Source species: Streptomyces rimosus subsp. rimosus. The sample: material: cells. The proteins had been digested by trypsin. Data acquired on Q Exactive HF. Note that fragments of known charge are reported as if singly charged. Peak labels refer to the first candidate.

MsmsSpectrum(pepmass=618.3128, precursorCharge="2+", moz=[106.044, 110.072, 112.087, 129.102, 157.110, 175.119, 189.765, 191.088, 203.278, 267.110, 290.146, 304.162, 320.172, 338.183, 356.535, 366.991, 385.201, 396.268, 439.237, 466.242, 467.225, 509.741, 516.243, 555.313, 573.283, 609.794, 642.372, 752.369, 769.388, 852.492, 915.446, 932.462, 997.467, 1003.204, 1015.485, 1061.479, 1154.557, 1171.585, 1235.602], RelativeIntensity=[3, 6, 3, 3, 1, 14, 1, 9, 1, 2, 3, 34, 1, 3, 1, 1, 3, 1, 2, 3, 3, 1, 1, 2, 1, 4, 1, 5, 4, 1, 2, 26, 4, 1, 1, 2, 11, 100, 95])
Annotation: 175.119 is y1 +R | 304.162 is y2 +E | 516.243 is y4 +PD | 385.201 is y6^2 +PR | 338.183 is b3 +LSH | 467.225 is b4 +E | 932.462 is b8 | 157.110 is y1-H2O | 752.369 is y6-NH3 | 509.741 is y8-NH3^2 | 320.172 is b3-H2O | 609.794 is precursor-NH3^2 | 466.242 is internal PRPD | 110.072 is imm. H | 112.087 is imm. R-NH3
What it could be:
1) LSHEPRPDER, near certain
Explained intensity: 30%
Backbone bonds with an ion: 5 of 9
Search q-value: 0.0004
Protein: Uncharacterized protein (SRIMR7_10685, A0ABY3YXQ3)
Residues: 33-42
Observed mass: 1234.611 Da